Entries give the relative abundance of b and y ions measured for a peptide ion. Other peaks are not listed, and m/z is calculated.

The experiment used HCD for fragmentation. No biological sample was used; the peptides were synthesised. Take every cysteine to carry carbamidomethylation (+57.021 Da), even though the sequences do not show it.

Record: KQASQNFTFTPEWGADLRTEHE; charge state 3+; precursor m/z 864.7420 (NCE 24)
BEGIN PEAKS
720.331; 100 <y12++>
607.283; 40 <y10++>
1027.480; 40 <y9>
1154.553; 32 <b20++>
1153.564; 31 <b10>
770.855; 21 <y13++>
392.701; 20 <y6++>
577.285; 20 <b10++>
285.119; 20 <y2>
905.448; 16 <b8>
1168.533; 15 <y20++>
1052.516; 15 <b9>
784.395; 15 <y6>
1213.560; 13 <y10>
894.913; 12 <y15++>
899.422; 12 <y7>
970.459; 11 <y8>
804.400; 11 <b7>
1439.655; 11 <y12>
1025.469; 8 <y17++>
110.071; 8 <imm H>
657.331; 8 <b6>
1133.014; 8 <y19++>
514.244; 7 <y9++>
1379.659; 7 <b12>
844.389; 7 <y14++>
148.060; 7 <y1>
453.227; 7 <b8++>
690.333; 6 <b12++>
328.198; 6 <b3>
968.447; 5 <y16++>
811.884; 5 <b14++>
1039.508; 5 <b18++>
1232.562; 5 <y21++>
1090.032; 5 <b19++>
671.311; 5 <y5>
526.762; 4 <b9++>
543.289; 4 <b5>
257.161; 4 <b2>
847.402; 4 <b15++>
1089.498; 4 <y18++>
515.210; 4 <y4>
783.373; 4 <b13++>
1342.602; 3 <y11>
671.805; 3 <y11++>
415.230; 2 <b4>
450.215; 2 <y7++>
414.162; 2 <y3>
625.812; 2 <b11++>
402.704; 2 <b7++>
336.159; 2 <y5++>
END PEAKS

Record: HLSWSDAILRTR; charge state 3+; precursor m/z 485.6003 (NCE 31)
BEGIN PEAKS
602.825; 100 <y10++>
659.367; 53 <y11++>
365.240; 32 <y6++>
251.150; 28 <b2>
559.309; 9 <y9++>
726.321; 4 <b6>
729.473; 4 <y6>
175.119; 4 <y1>
466.270; 3 <y8++>
797.358; 2 <b7>
545.352; 2 <y4>
338.182; 2 <b3>
276.167; 1 <y2>
931.532; 1 <y8>
273.180; 1 <y4++>
524.262; 1 <b4>
422.754; 1 <y7++>
910.442; 1 <b8>
658.436; 1 <y5>
432.268; 1 <y3>
640.841; 1 <b11++>
329.722; 1 <y5++>
END PEAKS

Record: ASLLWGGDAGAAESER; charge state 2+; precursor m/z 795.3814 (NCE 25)
BEGIN PEAKS
1019.439; 100 <y11>
1205.518; 61 <y12>
272.160; 43 <b3>
385.245; 38 <b4>
603.263; 27 <y12++>
571.324; 23 <b5>
962.417; 23 <y10>
719.332; 20 <y7>
659.805; 15 <y13++>
790.369; 14 <y8>
591.273; 9 <y5>
391.194; 8 <y3>
905.396; 7 <y9>
628.345; 6 <b6>
520.236; 6 <y4>
716.347; 5 <y14++>
662.310; 5 <y6>
1318.602; 5 <y13>
871.431; 3 <b9>
175.119; 3 <y1>
800.394; 3 <b8>
685.367; 2 <b7>
999.489; 2 <b11>
304.162; 1 <y2>
928.452; 1 <b10>
1199.569; 1 <b13>
159.076; 1 <b2>
1070.526; 1 <b12>
759.863; 1 <y15++>
510.223; 1 <y11++>
1415.644; 1 <b15>
1431.686; 1 <y14>
1286.601; 1 <b14>
END PEAKS

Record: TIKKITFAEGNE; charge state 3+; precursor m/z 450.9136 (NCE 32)
BEGIN PEAKS
148.060; 100 <y1>
215.139; 53 <b2>
545.319; 43 <b10++>
452.287; 28 <b8++>
471.329; 22 <b4>
602.340; 17 <b11++>
832.529; 16 <b7>
584.413; 14 <b5>
685.461; 13 <b6>
516.808; 11 <b9++>
903.566; 10 <b8>
343.234; 6 <b3>
262.103; 4 <y2>
416.768; 4 <b7++>
END PEAKS

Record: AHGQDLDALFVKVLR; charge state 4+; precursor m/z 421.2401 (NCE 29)
BEGIN PEAKS
509.210; 100 <b5>
530.829; 74 <y9++>
614.435; 65 <y5>
515.366; 63 <y4>
761.503; 59 <y6>
209.103; 50 <b2>
381.255; 38 <y6++>
437.797; 34 <y7++>
473.316; 32 <y8++>
387.271; 25 <y3>
175.119; 16 <y1>
394.183; 15 <b4>
266.125; 10 <b3>
307.721; 9 <y5++>
874.587; 9 <y7>
288.203; 8 <y2>
255.109; 7 <b5++>
258.187; 4 <y4++>
622.294; 3 <b6>
587.371; 2 <y10++>
197.595; 1 <b4++>
END PEAKS

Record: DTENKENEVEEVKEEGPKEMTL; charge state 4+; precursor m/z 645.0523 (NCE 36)
BEGIN PEAKS
132.102; 100 <y1>
233.150; 47 <y2>
217.082; 44 <b2>
960.391; 25 <b8>
759.871; 15 <y13++>
831.348; 14 <b7>
480.699; 13 <b8++>
581.295; 13 <y10++>
717.305; 13 <b6>
775.402; 11 <y7>
809.406; 11 <y14++>
695.350; 9 <y12++>
738.673; 8 <b19+++>
904.444; 7 <y8>
1161.582; 7 <y10>
718.380; 7 <y6>
346.124; 6 <b3>
621.328; 5 <y5>
460.167; 5 <b4>
588.262; 5 <b5>
630.829; 5 <y11++>
364.190; 4 <y3>
END PEAKS